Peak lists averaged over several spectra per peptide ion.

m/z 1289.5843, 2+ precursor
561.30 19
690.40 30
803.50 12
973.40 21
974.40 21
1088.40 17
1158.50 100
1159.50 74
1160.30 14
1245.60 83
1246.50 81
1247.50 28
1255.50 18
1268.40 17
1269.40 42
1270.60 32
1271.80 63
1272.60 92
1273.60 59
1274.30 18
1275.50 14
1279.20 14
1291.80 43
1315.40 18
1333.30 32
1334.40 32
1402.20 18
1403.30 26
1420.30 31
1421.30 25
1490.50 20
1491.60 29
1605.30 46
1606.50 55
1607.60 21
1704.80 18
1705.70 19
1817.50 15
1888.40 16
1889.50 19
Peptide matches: {"ITQDSTDLVDNMSPEEIEAWER": "highly likely, 90%"}
Modifications: none | Calculated monoisotopic mass: 2577.1541 Da | Protein: Chloride channel protein 1 (Clcn1, P35524) | Position in protein: 792-813 | Residues whose order the peaks leave open: I1-D7, N11-M12, P14-I17, A19-R22
Fragment matches: 561.30 = y4, 690.40 = y5, 1158.50 = y9, 1245.60 = y10, 1490.50 = y12, 1605.30 = y13, 1704.80 = y14, 1817.50 = y15, 973.40 = b9, 1088.40 = b10, 1333.30 = b12, 1420.30 = b13, 1315.40 = b12-H2O, 803.50 = y13^2 or y6, 1159.50 = y9 iso1, 1246.50 = y10 iso1, 1334.40 = b12 iso1, 1421.30 = b13 iso1, 1606.50 = y13 iso1, 1705.70 = y14 iso1

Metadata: Biological source: Rattus norvegicus. The technique used to fragment the peptides was CID. Fragment tolerance: 0.5 m/z.